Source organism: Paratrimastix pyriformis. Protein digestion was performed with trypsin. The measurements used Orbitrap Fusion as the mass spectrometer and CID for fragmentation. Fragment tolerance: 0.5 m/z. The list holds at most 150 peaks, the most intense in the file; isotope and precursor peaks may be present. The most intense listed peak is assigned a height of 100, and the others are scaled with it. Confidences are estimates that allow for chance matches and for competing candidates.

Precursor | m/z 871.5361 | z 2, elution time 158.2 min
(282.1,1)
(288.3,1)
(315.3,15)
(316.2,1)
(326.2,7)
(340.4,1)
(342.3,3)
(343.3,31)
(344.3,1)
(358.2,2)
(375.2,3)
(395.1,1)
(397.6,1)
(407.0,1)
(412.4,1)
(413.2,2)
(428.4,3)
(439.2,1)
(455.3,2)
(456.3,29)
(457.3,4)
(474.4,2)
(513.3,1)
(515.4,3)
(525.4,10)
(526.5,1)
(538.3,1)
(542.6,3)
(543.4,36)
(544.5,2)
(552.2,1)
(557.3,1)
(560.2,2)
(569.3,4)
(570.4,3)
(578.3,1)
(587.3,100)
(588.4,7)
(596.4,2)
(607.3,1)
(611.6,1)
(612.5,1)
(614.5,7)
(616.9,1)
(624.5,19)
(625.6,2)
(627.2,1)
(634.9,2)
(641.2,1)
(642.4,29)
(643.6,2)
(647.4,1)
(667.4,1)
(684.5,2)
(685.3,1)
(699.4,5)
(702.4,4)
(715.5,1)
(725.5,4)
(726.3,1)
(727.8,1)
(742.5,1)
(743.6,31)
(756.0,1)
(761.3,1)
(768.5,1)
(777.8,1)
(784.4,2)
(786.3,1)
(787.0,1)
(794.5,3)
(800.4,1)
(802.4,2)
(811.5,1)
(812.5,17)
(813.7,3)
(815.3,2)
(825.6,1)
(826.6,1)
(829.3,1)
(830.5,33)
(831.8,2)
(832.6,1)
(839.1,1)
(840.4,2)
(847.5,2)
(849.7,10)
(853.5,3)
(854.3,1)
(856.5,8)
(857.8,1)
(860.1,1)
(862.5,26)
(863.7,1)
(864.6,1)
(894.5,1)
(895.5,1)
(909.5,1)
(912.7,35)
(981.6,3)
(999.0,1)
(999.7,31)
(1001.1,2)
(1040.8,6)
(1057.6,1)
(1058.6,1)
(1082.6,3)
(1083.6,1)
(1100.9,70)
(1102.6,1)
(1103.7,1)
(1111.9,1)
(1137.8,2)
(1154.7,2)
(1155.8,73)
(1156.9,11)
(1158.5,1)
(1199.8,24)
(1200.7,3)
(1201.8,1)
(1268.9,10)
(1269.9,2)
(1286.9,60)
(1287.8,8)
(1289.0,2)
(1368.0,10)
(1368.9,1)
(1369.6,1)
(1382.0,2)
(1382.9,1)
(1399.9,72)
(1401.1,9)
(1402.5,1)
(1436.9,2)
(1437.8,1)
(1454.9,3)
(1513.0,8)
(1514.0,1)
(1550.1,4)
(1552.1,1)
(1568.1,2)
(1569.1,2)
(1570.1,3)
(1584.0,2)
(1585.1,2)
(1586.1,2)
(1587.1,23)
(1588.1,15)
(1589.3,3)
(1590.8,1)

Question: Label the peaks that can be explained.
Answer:
m/z 315.3: a1
m/z 343.3: b1
m/z 375.2: y3
m/z 428.4: a2
m/z 456.3: b2 or y4-H2O
m/z 474.4: y4
m/z 515.4: a3
m/z 525.4: b3-H2O
m/z 526.5: b3-H2O iso1
m/z 543.4: b3
m/z 544.5: b3 iso1
m/z 587.3: y5
m/z 588.4: y5 iso1
m/z 614.5: a4
m/z 624.5: b4-H2O
m/z 625.6: b4-H2O iso1
m/z 642.4: b4
m/z 702.4: y6
m/z 725.5: b5-H2O
m/z 726.3: b5-H2O iso1
m/z 743.6: b5
m/z 812.5: b6-H2O
m/z 830.5: b6
m/z 862.5: parent-H2O++
m/z 912.7: y8
m/z 981.6: y9-H2O
m/z 999.7: y9
m/z 1040.8: b8
m/z 1082.6: y10-H2O
m/z 1083.6: y10-H2O iso1
m/z 1100.9: y10
m/z 1155.8: b9
m/z 1156.9: b9 iso1
m/z 1199.8: y11
m/z 1200.7: y11 iso1
m/z 1268.9: b10
m/z 1269.9: b10 iso1
m/z 1286.9: y12
m/z 1287.8: y12 iso1
m/z 1368.0: b11
m/z 1368.9: b11 iso1
m/z 1382.0: y13-H2O
m/z 1399.9: y13
m/z 1401.1: y13 iso1
m/z 1454.9: b12
m/z 1550.1: b13-H2O
m/z 1568.1: b13
m/z 1569.1: b13 iso1

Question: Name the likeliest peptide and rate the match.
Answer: (tmt)-ILSVTSPLDLVSLR - very high

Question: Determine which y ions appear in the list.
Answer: y3, y4, y5, y6, y8, y9, y10, y11, y12 and y13.

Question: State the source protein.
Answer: Ubiquitinconjugating enzyme subfamily protein (PAPYR_6789, A0ABQ8UK41), residues 234 to 247.

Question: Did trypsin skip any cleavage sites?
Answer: Zero missed sites.

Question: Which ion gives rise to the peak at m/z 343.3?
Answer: Assignment for m/z 343.3: b1, i.e. the first residue (I), charge 1+.